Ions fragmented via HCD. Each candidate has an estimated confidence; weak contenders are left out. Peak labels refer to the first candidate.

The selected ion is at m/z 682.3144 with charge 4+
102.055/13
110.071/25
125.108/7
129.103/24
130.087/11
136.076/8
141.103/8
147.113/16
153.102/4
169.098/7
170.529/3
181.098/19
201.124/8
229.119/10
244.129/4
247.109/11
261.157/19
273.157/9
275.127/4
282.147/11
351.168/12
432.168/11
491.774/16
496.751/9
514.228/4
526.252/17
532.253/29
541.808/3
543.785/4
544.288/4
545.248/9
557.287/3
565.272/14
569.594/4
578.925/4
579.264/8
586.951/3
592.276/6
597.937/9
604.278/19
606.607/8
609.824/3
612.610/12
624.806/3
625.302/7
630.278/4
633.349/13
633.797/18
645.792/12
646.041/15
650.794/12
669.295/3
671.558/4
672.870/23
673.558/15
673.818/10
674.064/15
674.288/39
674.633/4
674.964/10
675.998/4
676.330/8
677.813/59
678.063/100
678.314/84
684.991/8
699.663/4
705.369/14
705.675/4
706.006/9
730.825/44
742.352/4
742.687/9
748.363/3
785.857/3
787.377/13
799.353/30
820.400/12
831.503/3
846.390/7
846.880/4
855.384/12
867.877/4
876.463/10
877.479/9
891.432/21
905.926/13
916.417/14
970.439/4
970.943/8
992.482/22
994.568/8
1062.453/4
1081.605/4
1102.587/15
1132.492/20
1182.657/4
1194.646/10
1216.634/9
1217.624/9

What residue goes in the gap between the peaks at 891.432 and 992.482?
Taking the difference yields 101.050, in agreement with threonine (T), residue mass 101.048.

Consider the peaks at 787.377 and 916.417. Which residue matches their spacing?
Between the peaks lies a gap of 129.040, matching glutamate (E), for which the residue mass is 129.043.

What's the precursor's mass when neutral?
In daltons, 2725.228, from (m/z − 1.00728) × 4.

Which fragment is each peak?
147.113 = y1 +K, 592.276 = y4 +C(cam)RE, 705.369 = y5 +L, 820.400 = y6 +D, 891.432 = y7 +A, 992.482 = y8 +T, 496.751 = y8 2+, 565.272 = y9 2+ +H, 633.797 = y10 2+ +H, 532.253 = y13 3+ +GRD, 855.384 = y14 2+ +N(deam), 905.926 = y15 2+ +T, 604.278 = y15 3+, 970.439 = y16 2+ +E, 684.991 = y17 3+ +L, 432.168 = b3 +RC(cam)D, 545.248 = b4 +L, 674.288 = b5 +E, 787.377 = b6 +L, 916.417 = b7 +E, 1132.492 = b9 +TN(deam), 730.825 = b12 2+ +GRD, 799.353 = b13 2+ +H, 867.877 = b14 2+ +H, 578.925 = b14 3+, 612.610 = b15 3+ +T, 674.633 = b17 3+ +AD, 129.103 = y1-H2O, 130.087 = y1-NH3, 624.806 = y10-H2O 2+, 846.390 = y14-H2O 2+, 846.880 = y14-NH3 2+, 677.813 = precursor-H2O 4+, 678.063 = precursor-NH3 4+, 201.124 = internal DL-CO, 229.119 = internal DL, 275.127 = internal HH, 102.055 = imm. E, 110.071 = imm. H, 678.314 = precursor-NH3 4+ isotope, 970.943 = y16 2+ isotope

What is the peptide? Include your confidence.
RC(cam)DLELETN(deam)GRDHHTADLC(cam)REK
Probability: 0.99

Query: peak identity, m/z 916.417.
At m/z 916.417: b7, corresponding to the first 7 residues (RCDLELE), charge 1+.